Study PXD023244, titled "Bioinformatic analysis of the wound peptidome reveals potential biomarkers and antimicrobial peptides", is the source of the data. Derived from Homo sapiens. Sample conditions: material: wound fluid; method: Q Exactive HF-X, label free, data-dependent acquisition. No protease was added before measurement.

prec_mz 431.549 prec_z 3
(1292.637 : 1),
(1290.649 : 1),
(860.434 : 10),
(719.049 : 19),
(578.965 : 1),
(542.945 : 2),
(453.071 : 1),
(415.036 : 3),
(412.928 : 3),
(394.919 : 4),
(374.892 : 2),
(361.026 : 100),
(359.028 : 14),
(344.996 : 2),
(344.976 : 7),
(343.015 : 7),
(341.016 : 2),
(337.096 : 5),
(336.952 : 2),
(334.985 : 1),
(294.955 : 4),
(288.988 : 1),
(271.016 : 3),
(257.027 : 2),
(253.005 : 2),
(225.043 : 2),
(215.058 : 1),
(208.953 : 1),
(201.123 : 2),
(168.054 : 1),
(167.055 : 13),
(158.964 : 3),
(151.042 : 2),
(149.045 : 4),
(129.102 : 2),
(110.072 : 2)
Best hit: DLSHGSAQVKGHG (60%)
Interpreted peaks:
110.072 imm H
201.123 a2
1292.637 prec